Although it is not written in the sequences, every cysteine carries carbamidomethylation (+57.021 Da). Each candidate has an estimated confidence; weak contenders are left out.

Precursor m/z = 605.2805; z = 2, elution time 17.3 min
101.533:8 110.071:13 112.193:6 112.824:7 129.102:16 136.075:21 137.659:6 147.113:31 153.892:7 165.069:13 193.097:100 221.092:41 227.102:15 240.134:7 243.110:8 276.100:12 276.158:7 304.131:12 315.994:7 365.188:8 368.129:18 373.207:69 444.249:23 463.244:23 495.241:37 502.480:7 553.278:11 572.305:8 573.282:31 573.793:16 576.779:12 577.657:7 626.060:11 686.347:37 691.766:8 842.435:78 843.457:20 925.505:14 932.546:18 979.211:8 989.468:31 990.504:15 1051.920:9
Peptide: GYM(+15.99)GVNQAPEK, very high, 99%
Precursor error: -2.6 ppm
Bonds covered: 9 of 10
Source protein: Microtubule-actin cross-linking factor 1, isoforms 1/2/3/4/5 (MACF1, Q9UPN3)
Organism: Homo sapiens
Interpreted peaks:
| m/z | ion |
|---|---|
| 193.097 | a2 |
| 842.435 | y8 |
| 373.207 | y3 |
| 221.092 | b2 |
| 686.347 | y6 |
| 495.241 | y9++ |
| 573.282 | p-CH4SO++ |
| 147.113 | y1 |
| 989.468 | y9 |
| 444.249 | y4 |
| 463.244 | y9-CH4SO++ |
| 136.075 | imm. Y |
| 368.129 | b3 |
| 129.102 | y1-H2O |
| 227.102 | internal PE |
| 304.131 | b3-CH4SO |
| 576.779 | y10++ |
| 572.305 | y5 |
| 243.110 | internal NQ |
| 276.158 | y2 |

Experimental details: The sample was prepared from Homo sapiens. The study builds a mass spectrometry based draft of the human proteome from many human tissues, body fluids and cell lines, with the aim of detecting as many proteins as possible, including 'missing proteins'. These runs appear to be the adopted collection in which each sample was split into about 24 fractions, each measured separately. Fragmentation = HCD.